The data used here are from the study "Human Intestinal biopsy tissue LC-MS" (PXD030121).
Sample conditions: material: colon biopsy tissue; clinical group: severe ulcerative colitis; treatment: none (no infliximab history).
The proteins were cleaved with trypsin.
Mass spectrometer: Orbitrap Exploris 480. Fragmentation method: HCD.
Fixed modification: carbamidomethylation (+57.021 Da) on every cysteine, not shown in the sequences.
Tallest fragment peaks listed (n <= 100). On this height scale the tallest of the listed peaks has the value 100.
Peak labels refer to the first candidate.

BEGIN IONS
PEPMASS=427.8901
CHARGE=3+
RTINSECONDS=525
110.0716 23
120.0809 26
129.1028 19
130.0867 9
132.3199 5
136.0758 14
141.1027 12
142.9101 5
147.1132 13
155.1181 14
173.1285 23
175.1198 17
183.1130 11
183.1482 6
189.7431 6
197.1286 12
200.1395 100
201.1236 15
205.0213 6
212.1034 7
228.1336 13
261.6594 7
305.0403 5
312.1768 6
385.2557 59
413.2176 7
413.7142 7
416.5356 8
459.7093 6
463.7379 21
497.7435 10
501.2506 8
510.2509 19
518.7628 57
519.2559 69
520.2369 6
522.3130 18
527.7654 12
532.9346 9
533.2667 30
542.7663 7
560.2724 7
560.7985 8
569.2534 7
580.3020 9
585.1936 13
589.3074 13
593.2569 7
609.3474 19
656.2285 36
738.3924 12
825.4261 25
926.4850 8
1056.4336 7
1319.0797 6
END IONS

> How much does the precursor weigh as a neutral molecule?
1280.648 Da; that is (m/z − 1.00728) times 3.

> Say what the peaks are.
175.1198 [y1+] | 385.2557 [y3+] | 522.3130 [y4+] | 261.6594 [y4++] | 609.3474 [y5+] | 738.3924 [y6+] | 825.4261 [y7+] | 413.2176 [y7++] | 926.4850 [y8+] | 463.7379 [y8++] | 527.7654 [y9++] | 228.1336 [b2+] | 518.7628 [y9-H2O++] | 519.2559 [y9-NH3++] | 200.1395 [a2+] | 110.0716 [immonium H]

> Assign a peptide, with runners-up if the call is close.
NIQTSESHPLR
Confidence: 99%

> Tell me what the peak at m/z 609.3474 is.
Identity of m/z 609.3474: y5+ - the last 5 residues (SHPLR), charge 1+.

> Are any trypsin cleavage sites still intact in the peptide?
None present.

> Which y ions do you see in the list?
y1, y3, y4, y5, y6, y7, y8 and y9.

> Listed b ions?
b2.